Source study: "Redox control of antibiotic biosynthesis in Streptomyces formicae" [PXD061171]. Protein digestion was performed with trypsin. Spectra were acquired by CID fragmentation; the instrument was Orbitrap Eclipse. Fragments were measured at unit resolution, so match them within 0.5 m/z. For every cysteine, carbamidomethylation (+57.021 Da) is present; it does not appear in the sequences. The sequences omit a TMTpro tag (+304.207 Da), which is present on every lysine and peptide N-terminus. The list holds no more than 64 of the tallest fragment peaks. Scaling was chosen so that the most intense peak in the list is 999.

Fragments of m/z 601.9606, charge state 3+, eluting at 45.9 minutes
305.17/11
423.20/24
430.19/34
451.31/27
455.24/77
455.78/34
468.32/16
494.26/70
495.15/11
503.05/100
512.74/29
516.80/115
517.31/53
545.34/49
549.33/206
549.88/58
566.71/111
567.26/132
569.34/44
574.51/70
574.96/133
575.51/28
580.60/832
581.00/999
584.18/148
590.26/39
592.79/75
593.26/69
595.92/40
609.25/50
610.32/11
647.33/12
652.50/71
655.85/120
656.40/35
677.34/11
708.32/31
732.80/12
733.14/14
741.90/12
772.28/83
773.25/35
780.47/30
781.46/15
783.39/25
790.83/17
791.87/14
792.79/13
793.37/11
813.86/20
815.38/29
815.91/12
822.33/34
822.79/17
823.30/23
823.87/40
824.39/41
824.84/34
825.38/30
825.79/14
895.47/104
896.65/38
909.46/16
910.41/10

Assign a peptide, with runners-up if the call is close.
* YIAQDHYDTAM[Oxidation]R: almost certain

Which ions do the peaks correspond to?
494.26 y4, 609.25 y5, 772.28 y6, 455.24 y7++, 512.74 y8++, 652.50 b3, 780.47 b4, 895.47 b5, 516.80 b6++, 655.85 b8++, 815.38 b11++, 495.15 y4 iso1, 610.32 y5 iso1, 773.25 y6 iso1, 781.46 b4 iso1, 896.65 b5 iso1

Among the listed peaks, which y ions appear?
y4, y5, y6, y7 and y8.

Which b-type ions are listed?
b3, b4, b5, b6, b8 and b11.

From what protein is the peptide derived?
ATP synthase subunit beta (atpD, A0A291QFM2), residues 366 to 377.

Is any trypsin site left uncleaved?
No site was missed.